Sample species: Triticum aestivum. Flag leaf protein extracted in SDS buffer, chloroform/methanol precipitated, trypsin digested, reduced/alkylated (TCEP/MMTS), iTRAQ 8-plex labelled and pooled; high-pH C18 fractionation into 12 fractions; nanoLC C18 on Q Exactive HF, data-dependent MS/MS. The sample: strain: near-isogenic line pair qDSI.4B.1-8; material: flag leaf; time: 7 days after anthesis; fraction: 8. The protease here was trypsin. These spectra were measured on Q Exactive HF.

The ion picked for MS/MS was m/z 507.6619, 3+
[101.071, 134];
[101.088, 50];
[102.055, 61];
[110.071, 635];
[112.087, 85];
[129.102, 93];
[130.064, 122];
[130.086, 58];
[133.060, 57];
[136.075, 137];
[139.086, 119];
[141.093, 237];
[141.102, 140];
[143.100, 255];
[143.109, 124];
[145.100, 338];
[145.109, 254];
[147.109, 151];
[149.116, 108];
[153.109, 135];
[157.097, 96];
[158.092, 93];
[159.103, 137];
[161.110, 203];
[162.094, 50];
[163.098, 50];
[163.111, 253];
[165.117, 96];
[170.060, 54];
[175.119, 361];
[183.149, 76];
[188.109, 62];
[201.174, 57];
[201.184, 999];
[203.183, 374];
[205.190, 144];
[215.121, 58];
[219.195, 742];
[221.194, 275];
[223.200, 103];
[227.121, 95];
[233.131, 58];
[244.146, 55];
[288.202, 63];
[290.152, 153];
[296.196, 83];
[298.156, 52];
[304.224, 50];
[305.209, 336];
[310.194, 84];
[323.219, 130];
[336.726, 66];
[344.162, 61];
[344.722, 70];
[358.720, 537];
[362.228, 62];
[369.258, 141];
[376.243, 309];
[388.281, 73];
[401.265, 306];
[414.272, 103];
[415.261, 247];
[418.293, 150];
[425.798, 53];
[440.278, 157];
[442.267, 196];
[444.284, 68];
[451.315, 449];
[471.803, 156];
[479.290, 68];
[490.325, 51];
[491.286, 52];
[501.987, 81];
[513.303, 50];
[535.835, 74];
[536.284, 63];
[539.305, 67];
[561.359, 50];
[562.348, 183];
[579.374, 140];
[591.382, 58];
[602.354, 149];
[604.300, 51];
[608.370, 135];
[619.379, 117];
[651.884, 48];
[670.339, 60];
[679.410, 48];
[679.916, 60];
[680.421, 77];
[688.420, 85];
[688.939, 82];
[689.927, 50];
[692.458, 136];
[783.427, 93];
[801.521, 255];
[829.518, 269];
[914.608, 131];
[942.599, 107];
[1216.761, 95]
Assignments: 451.315 is y1 +K(+304.21), 579.374 is y2 +Q, 692.458 is y3 +L, 619.379 is b3 +(+304.21)-RSA, 310.194 is b3 2+, 358.720 is b4 2+ +P, 829.518 is b5 +I, 415.261 is b5 2+, 942.599 is b6 +L, 471.803 is b6 2+, 535.835 is b7 2+ +Q, 562.348 is y2-NH3, 602.354 is b3-NH3, 591.382 is a3, 801.521 is a5, 914.608 is a6, 501.987 is precursor-NH3 3+, 101.071 is imm Q, 112.087 is imm R-NH3, 305.209 is tag ion
Possible identities:
  (+304.21)-RSAPILQK(+304.21): highly likely, 95%
Modifications: an iTRAQ 8-plex tag on the N-terminus and an iTRAQ 8-plex tag on K8
Elemental formula: C54[13C]14H121N19[15N]2O17
Monoisotopic mass: 1519.9660 Da
Mass error: -1.4 ppm
Explained intensity: 25%
Order not shown by the fragments: R1-A3